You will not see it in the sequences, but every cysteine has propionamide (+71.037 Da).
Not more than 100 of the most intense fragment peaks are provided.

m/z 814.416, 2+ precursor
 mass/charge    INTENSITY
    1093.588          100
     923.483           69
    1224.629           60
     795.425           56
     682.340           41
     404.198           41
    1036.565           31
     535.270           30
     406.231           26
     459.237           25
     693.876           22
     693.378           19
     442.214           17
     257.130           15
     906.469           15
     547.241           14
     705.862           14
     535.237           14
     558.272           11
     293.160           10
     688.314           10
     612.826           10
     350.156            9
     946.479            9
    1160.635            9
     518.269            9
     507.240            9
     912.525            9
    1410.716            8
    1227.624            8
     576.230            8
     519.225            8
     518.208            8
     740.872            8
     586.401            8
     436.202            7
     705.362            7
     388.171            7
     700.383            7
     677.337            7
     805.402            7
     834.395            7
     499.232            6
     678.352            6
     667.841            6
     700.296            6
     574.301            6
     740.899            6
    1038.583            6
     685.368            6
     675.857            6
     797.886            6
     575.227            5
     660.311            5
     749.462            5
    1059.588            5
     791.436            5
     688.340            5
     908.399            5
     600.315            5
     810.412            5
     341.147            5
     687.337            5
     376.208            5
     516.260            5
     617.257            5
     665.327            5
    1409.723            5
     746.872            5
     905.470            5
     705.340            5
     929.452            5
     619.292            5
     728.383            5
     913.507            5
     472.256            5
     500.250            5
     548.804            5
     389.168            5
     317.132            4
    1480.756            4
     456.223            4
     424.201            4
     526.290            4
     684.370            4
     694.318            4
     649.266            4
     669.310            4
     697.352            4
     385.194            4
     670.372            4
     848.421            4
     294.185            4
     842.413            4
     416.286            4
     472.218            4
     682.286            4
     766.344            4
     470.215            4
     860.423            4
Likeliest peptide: FAGQMGIQLFETSAK
Reliability: 99%
Chemical formula: C73H114N18O22S
Calculated monoisotopic mass: 1626.8076 Da
Share of listed intensity explained: 56%
Bonds covered: 10 of 14
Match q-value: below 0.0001
From protein: Ras-related protein Rab-35 (RAB35, Q15286)
Residues: 138-152
Neutral mass: 1626.817 Da
Ions assigned:
internal-ETSA 389.168
b4+ 404.198
y4+ 406.231
a5+ 507.240
b5-NH3+ 518.208
b5+ 535.237
y5+ 535.270
b6-NH3+ 575.227
y11++ 612.826
y6-NH3+ 665.327
y12-H2O++ 667.841
y6+ 682.340
b7-H2O+ 687.337
b7-NH3+ 688.314
b7+ 705.340
y13++ 705.362
y14++ 740.872
y7+ 795.425
prec-H2O++ 805.402
y8-H2O+ 905.470
y8-NH3+ 906.469
y8+ 923.483
b9-NH3+ 929.452
b9+ 946.479
y9+ 1036.565
y10+ 1093.588
y11+ 1224.629
y13+ 1409.723
y13+ isotope 1410.716
y14+ 1480.756
Apparently also in the isolation window: EDPQTFYYAVAVVK, charge 2, m/z 815.41; its peaks: y4+ 416.286, y8+ 912.525, y9+ 1059.588, y10+ 1160.635

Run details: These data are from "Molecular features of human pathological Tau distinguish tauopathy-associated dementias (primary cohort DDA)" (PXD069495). Organism(s): Homo sapiens. Sample conditions: material: cerebral cortex; clinical group: Alzheimer disease; extract: sarkosyl-insoluble fraction. The sample was digested using trypsin. Spectrometer: timsTOF Pro.